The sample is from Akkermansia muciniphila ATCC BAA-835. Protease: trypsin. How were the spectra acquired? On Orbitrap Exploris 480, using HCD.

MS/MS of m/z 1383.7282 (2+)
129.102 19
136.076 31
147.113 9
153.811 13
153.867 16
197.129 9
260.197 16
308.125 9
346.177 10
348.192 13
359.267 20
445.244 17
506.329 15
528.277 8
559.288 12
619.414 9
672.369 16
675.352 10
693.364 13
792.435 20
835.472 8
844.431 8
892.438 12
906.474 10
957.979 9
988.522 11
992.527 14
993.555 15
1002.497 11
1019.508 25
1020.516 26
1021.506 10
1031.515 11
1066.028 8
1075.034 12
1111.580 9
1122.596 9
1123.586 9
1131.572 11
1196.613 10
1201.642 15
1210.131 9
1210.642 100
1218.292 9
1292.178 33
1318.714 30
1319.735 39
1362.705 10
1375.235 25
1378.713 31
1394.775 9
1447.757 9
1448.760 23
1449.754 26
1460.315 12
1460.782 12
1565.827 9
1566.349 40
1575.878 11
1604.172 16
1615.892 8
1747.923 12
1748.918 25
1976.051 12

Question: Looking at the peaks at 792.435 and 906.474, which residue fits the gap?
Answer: The residue mass of asparagine (N) is 114.043, which matches the gap of 114.039.

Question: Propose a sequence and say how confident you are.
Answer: ALYPTFVNIGDKEPVEGTSELFVLK
Confidence: 0.90
Other possibilities: -

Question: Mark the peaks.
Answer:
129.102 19 y1-18
136.076 31 immonium Y
147.113 9 y1
153.811 13 n/a
153.867 16 n/a
197.129 9 n/a
260.197 16 y2
308.125 9 n/a
346.177 10 PTF internal
348.192 13 b3
359.267 20 y3
445.244 17 b4
506.329 15 y4
528.277 8 b5-18
559.288 12 PTFVN internal
619.414 9 y5
672.369 16 PTFVNI internal
675.352 10 b6-18
693.364 13 b6
792.435 20 b7
835.472 8 n/a
844.431 8 n/a
892.438 12 n/a
906.474 10 b8
957.979 9 b18-17^2
988.522 11 n/a
992.527 14 n/a
993.555 15 y9
1002.497 11 n/a
1019.508 25 n/a
1020.516 26 n/a
1021.506 10 n/a
1031.515 11 n/a
1066.028 8 b20-17^2
1075.034 12 n/a
1111.580 9 n/a
1122.596 9 y10
1123.586 9 n/a
1131.572 11 n/a
1196.613 10 n/a
1201.642 15 y22-17^2
1210.131 9 y22^2
1210.642 100 n/a
1218.292 9 n/a
1292.178 33 n/a
1318.714 30 y12
1319.735 39 n/a
1362.705 10 n/a
1375.235 25 precursor-17^2
1378.713 31 n/a
1394.775 9 n/a
1447.757 9 y13
1448.760 23 b13
1449.754 26 b13 13C
1460.315 12 n/a
1460.782 12 n/a
1565.827 9 n/a
1566.349 40 n/a
1575.878 11 y14
1604.172 16 n/a
1615.892 8 n/a
1747.923 12 y16
1748.918 25 y16 13C
1976.051 12 n/a

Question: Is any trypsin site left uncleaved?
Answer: Count: 1. Location: after K12.

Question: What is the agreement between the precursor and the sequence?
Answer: The calculated m/z equals 1383.7337; accordingly, the error equals -3.9 ppm.

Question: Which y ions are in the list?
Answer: y1, y2, y3, y4, y5, y9, y10, y12, y13, y14, y16 and y22.